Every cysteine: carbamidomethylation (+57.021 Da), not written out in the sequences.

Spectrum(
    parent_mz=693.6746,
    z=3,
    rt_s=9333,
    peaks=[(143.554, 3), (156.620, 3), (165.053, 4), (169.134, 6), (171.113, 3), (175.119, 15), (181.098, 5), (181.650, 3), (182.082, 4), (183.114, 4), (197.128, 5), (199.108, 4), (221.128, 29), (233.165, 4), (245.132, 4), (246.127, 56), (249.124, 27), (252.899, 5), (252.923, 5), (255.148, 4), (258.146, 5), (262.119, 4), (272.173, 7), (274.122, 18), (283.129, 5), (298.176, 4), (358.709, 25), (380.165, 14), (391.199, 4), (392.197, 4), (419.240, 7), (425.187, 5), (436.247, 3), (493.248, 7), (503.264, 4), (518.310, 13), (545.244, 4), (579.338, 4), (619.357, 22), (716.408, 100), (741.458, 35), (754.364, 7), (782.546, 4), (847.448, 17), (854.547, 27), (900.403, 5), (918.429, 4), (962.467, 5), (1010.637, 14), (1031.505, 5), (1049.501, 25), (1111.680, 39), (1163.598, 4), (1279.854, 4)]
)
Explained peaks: y1 = 175.119, y2 = 272.173, y3 = 419.240, y4 = 518.310, y5 = 619.357, y6 = 716.408, y6++ = 358.709, y7 = 847.448, y9 = 1049.501, b2 = 249.124, b3 = 380.165, b4 = 493.248, b6 = 754.364, y2-NH3 = 255.148, y9-H2O = 1031.505, b7-NH3 = 900.403, a2 = 221.128, int. PT-CO = 171.113, int. PT-H2O = 181.098, int. PT = 199.108, int. ML = 245.132, int. FN = 262.119, int. PTV = 298.176, int. NYL = 391.199
Peptide matches:
* TFMLFNYLSDMPTVFPR, probability 99%
Molecular formula: C98H143N21O25S2
Precursor error: +0.7 ppm
Bond coverage: 12 of 16
Source protein: 15-oxoprostaglandin 13-reductase (NEMVEDRAFT_v1g82630, A7RIK0)
Protein positions: 277-293
Observed mass: 2078.002 Da
Probable second peptide in the scan: CITGVLPTLAALR [z=2] - b2 = 274.122, y7 = 741.458, y8 = 854.547, y10 = 1010.637, y11 = 1111.680

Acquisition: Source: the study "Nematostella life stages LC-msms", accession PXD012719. The sample originates from Nematostella vectensis. Proteolysis: trypsin. Mass spectrometer: Q Exactive. Fragmentation method: HCD.